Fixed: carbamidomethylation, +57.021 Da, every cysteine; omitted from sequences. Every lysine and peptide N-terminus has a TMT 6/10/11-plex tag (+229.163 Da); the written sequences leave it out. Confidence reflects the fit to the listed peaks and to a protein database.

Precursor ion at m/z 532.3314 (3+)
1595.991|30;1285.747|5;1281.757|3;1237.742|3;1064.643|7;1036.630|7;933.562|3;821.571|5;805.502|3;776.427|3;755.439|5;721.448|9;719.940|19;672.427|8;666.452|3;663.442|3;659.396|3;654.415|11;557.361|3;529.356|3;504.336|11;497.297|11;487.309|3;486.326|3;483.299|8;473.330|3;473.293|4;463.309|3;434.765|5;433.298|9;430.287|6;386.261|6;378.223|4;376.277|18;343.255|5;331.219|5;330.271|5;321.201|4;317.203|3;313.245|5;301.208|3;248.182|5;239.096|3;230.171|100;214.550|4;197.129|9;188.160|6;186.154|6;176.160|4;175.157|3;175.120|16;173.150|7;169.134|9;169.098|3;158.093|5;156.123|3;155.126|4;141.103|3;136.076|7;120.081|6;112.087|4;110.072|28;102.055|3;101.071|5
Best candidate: TVVMDKSK
Probability: 90%
Modifications: only the fixed ones | Chemical formula: C62[13C]12H130N13[15N]3O19S | Theoretical neutral mass: 1593.9732 Da | Error: -0.6 ppm | Matched intensity: 27% | Bonds covered: 5 of 7 | Measured neutral mass: 1593.972 Da
Fragment matches:
m/z 230.171: whole tag
m/z 331.219: b1
m/z 376.277: y1
m/z 430.287: b2
m/z 463.309: y2
m/z 529.356: b3

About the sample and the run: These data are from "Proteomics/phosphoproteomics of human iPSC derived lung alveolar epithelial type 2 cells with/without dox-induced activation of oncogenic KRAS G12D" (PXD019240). The analysed material came from Homo sapiens. The proteins were cleaved with trypsin. MS/MS acquired on Q Exactive HF-X. Charge deconvolution was applied to those fragments whose charge was readable.